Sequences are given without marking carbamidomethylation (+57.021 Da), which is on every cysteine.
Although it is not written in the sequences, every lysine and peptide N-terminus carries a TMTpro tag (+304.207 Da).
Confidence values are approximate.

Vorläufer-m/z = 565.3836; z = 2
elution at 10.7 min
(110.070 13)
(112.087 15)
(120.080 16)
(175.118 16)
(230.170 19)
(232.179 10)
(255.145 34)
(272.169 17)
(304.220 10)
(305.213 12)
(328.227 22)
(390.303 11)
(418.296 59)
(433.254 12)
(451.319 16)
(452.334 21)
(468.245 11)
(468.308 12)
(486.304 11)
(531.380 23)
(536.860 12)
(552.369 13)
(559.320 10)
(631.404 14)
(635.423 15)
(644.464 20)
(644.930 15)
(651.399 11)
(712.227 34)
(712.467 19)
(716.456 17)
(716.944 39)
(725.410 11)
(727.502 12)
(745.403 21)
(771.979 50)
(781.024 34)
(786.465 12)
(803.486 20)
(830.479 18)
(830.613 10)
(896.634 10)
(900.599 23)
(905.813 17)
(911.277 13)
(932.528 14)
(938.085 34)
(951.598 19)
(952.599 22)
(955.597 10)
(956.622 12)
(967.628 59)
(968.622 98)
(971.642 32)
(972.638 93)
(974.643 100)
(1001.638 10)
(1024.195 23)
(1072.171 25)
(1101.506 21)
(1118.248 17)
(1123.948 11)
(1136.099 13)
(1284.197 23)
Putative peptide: LLLTLPR
Assignment confidence: 90%
Molecular formula: C47[13C]7H97N11[15N]2O12 | Measured neutral mass: 1128.753 Da | Order not fixed by the main ion series: T4-L5
Fragment annotation:
(110.070 13) "n/a"
(112.087 15) "immonium R-NH3"
(120.080 16) "n/a"
(175.118 16) "y1"
(230.170 19) "n/a"
(232.179 10) "n/a"
(255.145 34) "y2-NH3"
(272.169 17) "y2"
(304.220 10) "n/a"
(305.213 12) "whole tag"
(328.227 22) "n/a"
(390.303 11) "a1"
(418.296 59) "b1"
(433.254 12) "n/a"
(451.319 16) "n/a"
(452.334 21) "n/a"
(468.245 11) "n/a"
(468.308 12) "n/a"
(486.304 11) "y4"
(531.380 23) "b2"
(536.860 12) "n/a"
(552.369 13) "n/a"
(559.320 10) "n/a"
(631.404 14) "n/a"
(635.423 15) "n/a"
(644.464 20) "b3"
(644.930 15) "n/a"
(651.399 11) "n/a"
(712.227 34) "n/a"
(712.467 19) "y6"
(716.456 17) "n/a"
(716.944 39) "n/a"
(725.410 11) "n/a"
(727.502 12) "b4-H2O"
(745.403 21) "n/a"
(771.979 50) "n/a"
(781.024 34) "n/a"
(786.465 12) "n/a"
(803.486 20) "n/a"
(830.479 18) "n/a"
(830.613 10) "n/a"
(896.634 10) "n/a"
(900.599 23) "n/a"
(905.813 17) "n/a"
(911.277 13) "n/a"
(932.528 14) "n/a"
(938.085 34) "n/a"
(951.598 19) "n/a"
(952.599 22) "n/a"
(955.597 10) "n/a"
(956.622 12) "n/a"
(967.628 59) "n/a"
(968.622 98) "n/a"
(971.642 32) "n/a"
(972.638 93) "n/a"
(974.643 100) "n/a"
(1001.638 10) "n/a"
(1024.195 23) "n/a"
(1072.171 25) "n/a"
(1101.506 21) "n/a"
(1118.248 17) "n/a"
(1123.948 11) "n/a"
(1136.099 13) "n/a"
(1284.197 23) "n/a"

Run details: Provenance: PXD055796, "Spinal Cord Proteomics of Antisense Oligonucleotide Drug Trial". The sample was sourced from Homo sapiens. Sample conditions: run type: fraction series; material: spinal cord tissue; extract: high-pH reversed-phase peptide fraction; fraction: 43. Enzyme used for proteolysis: trypsin. Instrument: Orbitrap Astral, HCD.